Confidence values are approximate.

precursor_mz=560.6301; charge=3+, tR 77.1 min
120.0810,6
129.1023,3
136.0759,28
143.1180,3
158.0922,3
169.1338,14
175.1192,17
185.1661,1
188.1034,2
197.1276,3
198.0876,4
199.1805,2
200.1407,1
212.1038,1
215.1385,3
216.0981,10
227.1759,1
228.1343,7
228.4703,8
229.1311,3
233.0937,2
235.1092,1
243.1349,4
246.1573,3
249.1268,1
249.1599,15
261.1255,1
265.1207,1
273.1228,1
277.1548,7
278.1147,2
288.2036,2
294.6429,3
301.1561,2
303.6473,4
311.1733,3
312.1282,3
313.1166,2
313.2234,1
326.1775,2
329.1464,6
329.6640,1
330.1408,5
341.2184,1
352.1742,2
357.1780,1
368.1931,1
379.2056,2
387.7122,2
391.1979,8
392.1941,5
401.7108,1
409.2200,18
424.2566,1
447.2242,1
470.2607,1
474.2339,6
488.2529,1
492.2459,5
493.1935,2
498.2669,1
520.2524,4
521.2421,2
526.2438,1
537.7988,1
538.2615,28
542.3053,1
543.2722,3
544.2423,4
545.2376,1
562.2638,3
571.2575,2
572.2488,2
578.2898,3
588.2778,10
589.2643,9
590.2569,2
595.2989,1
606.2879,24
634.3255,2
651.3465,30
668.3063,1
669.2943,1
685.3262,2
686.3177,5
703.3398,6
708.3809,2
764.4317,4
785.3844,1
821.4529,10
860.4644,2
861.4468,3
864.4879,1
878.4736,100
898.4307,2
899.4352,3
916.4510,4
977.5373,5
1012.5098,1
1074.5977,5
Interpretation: YLNTNPVGGLLEYAR 0.99
Modifications: none
Error: +0.4 ppm
Intensity explained: 82%
Backbone bonds with an ion: 13 of 14
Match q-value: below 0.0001
Protein: Double-stranded RNA-specific adenosine deaminase (ADAR, P55265)
Residues: 722-736
Neutral mass: 1678.868 Da
Order not fixed by the main ion series: Y1-L2
Identified fragments: 136.0759 [imm(Y)], 158.0922 [y1-NH3], 169.1338 [internal-PV-CO], 175.1192 [y1], 188.1034 [internal-NT-CO], 197.1276 [internal-PV], 198.0876 [internal-NT-H2O], 199.1805 [internal-LL-CO], 200.1407 [internal-LN-CO], 212.1038 [internal-NP], 215.1385 [internal-LE-CO], 216.0981 [internal-NT], 227.1759 [internal-LL], 228.1343 [internal-LN], 229.1311 [y2-NH3], 235.1092 [internal-YA], 243.1349 [internal-LE], 246.1573 [y2], 249.1599 [a2], 277.1548 [b2], 311.1733 [internal-NPV], 312.1282 [internal-NTN-H2O], 326.1775 [y5(2+)], 330.1408 [internal-NTN], 341.2184 [internal-GGLL], 368.1931 [internal-NPVG], 391.1979 [b3], 392.1941 [y3-NH3], 409.2200 [y3], 424.2566 [internal-PVGGL], 474.2339 [b4-H2O], 492.2459 [b4], 520.2524 [y4-H2O], 537.7988 [y10(2+)], 538.2615 [y4], 578.2898 [a5], 588.2778 [b5-H2O], 589.2643 [b5-NH3], 606.2879 [b5], 634.3255 [y5-NH3], 651.3465 [y5], 685.3262 [b6-H2O], 686.3177 [b6-NH3], 703.3398 [b6], 764.4317 [y6], 785.3844 [b7-NH3], 821.4529 [y7], 860.4644 [y8-H2O], 861.4468 [y8-NH3], 878.4736 [y8], 916.4510 [b9], 977.5373 [y9], 1012.5098 [b10-NH3], 1074.5977 [y10]

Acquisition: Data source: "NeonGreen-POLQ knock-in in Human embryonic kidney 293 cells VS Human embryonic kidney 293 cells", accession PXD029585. Taxon: Homo sapiens. Recorded for this sample: strain: HEK-293T; material: nuclear extract; extract: mNeonGreen-Trap immunoprecipitation. For digestion, trypsin was used. Instrument: Orbitrap Exploris 480 (fragmentation by HCD).